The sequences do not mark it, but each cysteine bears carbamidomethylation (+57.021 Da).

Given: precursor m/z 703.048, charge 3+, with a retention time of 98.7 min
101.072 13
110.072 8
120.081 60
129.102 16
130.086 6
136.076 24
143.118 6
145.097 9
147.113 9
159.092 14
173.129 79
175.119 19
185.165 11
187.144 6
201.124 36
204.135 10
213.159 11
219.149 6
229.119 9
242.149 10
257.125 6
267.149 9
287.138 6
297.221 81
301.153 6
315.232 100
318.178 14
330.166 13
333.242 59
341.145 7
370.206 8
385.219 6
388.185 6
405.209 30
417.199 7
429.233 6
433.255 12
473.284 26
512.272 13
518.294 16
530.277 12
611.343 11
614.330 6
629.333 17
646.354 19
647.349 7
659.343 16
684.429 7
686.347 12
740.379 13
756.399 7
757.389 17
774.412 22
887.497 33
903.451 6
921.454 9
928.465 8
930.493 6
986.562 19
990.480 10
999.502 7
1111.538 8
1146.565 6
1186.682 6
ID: TVTDLVEYSIVIQQLSNGK
Conf.: 99%
Mods: none
Theoretical neutral mass: 2106.1208 Da
Intensity explained: 51%
Bond coverage: 12 of 18
Protein match: Dolichyl-diphosphooligosaccharide--protein glycosyltransferase 48 kDa subunit (DDOST, P39656)
Protein's organism: Homo sapiens
Precursor neutral mass: 2106.122 Da
Order taken from the database: T1-V2, T3-D4, L5-Y8, S9-I10
Assignments: 101.07 Imm-Q | 129.10 y1-H2O | 130.09 y1-NH3 | 136.08 Imm-Y | 147.11 y1 | 173.13 a2 | 185.17 int LV-CO | 201.12 b2 | 204.14 y2 | 213.16 int LV | 229.12 int DL | 242.15 int IQ | 257.13 int QQ | 301.15 y3-NH3 | 318.18 y3 | 330.17 int TDL | 370.21 int IQQ | 388.19 y4-NH3 | 405.21 y4 | 417.20 b4 | 429.23 int VTDL | 512.27 b5-H2O | 518.29 y5 | 611.34 b6-H2O | 629.33 y6-NH3 | 646.35 y6 | 740.38 b7-H2O | 756.40 y7-H2O | 757.39 y7-NH3 | 774.41 y7 | 887.50 y8 | 903.45 b8-H2O | 921.45 b8 | 986.56 y9 | 990.48 b9-H2O | 1186.68 y11

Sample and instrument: Species sampled: Homo sapiens. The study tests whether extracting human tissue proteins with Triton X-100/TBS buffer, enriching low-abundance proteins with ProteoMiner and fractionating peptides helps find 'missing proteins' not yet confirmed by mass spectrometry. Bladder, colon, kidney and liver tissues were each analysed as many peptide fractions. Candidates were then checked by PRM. Conditions of this sample: material: liver tissue; method: LC-MS/MS, Q Exactive HF. MS2 fragmentation method: HCD.